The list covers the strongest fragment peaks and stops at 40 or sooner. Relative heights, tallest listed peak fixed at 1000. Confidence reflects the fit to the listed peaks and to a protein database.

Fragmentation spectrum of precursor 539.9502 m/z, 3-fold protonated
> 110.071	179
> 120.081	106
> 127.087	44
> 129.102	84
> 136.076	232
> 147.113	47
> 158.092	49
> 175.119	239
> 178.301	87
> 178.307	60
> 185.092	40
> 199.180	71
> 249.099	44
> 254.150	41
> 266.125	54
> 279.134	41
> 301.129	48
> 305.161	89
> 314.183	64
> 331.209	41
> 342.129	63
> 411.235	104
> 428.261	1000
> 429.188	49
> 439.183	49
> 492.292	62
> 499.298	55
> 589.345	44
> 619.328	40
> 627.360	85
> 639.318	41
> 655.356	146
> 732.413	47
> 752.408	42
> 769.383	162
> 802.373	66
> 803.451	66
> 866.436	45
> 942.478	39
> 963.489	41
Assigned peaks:
  428.261 y4
  175.119 y1
  136.076 imm(Y)
  110.071 imm(H)
  769.383 y7
  655.356 b5
  411.235 y4-NH3
  627.360 a5
  199.180 a2
  314.183 y3-NH3
  342.129 int PED
  492.292 b4
  266.125 int QH
  439.183 int PPED
  158.092 y1-NH3
  429.188 int QHY
  301.129 int HY
  866.436 y8
  752.408 b6
  331.209 y3
  963.489 y9
  254.150 int PGV
Proposed sequence: LLQHYPPPEDPGVR 99%
Modified residues: none | Formula: C74H112N20O21 | Theoretical neutral mass: 1616.8311 Da | Error: -1.4 ppm | Explained intensity: 73% | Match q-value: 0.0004 | Protein: AP-2 complex subunit alpha (O3P69_008412, A0AAW0SLF2) | Species: Scylla paramamosain | Measured neutral mass: 1616.829 Da | Order not fixed by the main ion series: L1-H4, P8-D10, G12-V13

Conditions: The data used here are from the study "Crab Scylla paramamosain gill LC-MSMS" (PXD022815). The sample material stems from Scylla paramamosain. Digestion was done with trypsin. Spectra from Orbitrap Fusion Lumos, fragmentation method HCD.